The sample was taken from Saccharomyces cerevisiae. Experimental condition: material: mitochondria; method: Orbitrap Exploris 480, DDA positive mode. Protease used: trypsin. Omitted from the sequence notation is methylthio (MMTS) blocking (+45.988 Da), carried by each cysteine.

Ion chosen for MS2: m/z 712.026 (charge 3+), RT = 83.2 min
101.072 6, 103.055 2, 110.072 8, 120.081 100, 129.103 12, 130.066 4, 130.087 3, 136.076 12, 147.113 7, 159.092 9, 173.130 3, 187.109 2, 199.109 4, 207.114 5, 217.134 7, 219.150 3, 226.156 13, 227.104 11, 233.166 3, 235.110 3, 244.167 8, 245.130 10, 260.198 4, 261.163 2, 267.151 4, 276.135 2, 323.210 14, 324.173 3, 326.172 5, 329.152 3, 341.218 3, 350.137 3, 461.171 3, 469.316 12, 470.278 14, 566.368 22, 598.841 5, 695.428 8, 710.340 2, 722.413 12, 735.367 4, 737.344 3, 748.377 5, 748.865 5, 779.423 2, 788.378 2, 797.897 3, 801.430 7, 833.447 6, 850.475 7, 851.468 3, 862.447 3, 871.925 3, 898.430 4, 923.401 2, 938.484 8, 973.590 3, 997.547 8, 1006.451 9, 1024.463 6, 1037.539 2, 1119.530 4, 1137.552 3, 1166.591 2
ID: FFASHFEGTLFQSDFLLK
Conf.: 90%
Modifications: none
Calculated monoisotopic mass: 2133.0571 Da
Bonds covered: 8 of 17
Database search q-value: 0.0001
Measured neutral mass: 2133.056 Da
Annotation:
y1 147.113
y2 260.198
y6 722.413
y7 850.475
y8 997.547
b6 737.344
b8 923.401
b9 1024.463
b10 1137.552
y1-H2O 129.103
y1-NH3 130.087
y7-NH3 833.447
b9-H2O 1006.451
b10-H2O 1119.530
a2 267.151
internal-LF-CO 233.166
internal-LF 261.163
internal-FQ 276.135
internal-SDF 350.137
Q immonium 101.072
H immonium 110.072
F immonium 120.081